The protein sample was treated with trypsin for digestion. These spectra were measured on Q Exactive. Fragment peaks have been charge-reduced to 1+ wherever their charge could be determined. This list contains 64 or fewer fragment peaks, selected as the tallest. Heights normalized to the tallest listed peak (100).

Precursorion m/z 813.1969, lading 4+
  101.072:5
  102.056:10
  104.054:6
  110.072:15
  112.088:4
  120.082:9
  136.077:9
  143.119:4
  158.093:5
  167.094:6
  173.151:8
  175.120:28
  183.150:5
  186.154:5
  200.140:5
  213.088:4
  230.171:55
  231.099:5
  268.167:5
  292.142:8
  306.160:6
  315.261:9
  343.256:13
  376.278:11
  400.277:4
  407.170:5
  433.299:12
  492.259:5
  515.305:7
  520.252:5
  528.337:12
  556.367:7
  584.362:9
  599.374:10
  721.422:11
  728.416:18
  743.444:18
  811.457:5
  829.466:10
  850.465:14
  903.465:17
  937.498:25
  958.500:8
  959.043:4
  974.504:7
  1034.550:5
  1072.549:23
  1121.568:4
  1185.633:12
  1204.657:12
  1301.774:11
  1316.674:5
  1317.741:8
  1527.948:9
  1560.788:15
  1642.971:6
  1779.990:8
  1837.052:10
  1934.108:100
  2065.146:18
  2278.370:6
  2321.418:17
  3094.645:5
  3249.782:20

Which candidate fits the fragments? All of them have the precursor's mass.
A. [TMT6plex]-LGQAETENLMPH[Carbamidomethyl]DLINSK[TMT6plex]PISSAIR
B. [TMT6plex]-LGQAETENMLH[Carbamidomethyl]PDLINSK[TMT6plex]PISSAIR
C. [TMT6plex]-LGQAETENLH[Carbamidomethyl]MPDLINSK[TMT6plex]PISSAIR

Pick A, [TMT6plex]-LGQAETENLMPH[Carbamidomethyl]DLINSK[TMT6plex]PISSAIR.

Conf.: strong
What each peak is: [(175.120, "y1"), (743.444, "y7"), (1301.774, "y10"), (1527.948, "y12"), (1642.971, "y13"), (1837.052, "y14"), (1934.108, "y15"), (2065.146, "y16"), (343.256, "b1"), (400.277, "b2"), (528.337, "b3"), (599.374, "b4"), (728.416, "b5"), (829.466, "b6"), (958.500, "b7"), (1072.549, "b8"), (1185.633, "b9"), (1316.674, "b10"), (158.093, "y1-NH3"), (959.043, "y15-NH3^2"), (811.457, "b6-H2O"), (315.261, "a1"), (3249.782, "precursor"), (213.088, "ET-H2O internal"), (231.099, "ET internal"), (292.142, "PH[Carbamidomethyl] internal"), (407.170, "PH[Carbamidomethyl]D internal"), (520.252, "PH[Carbamidomethyl]DL internal"), (101.072, "Imm-Q"), (102.056, "Imm-E"), (104.054, "Imm-M"), (110.072, "Imm-H"), (112.088, "Imm-R-NH3"), (230.171, "tag ion")]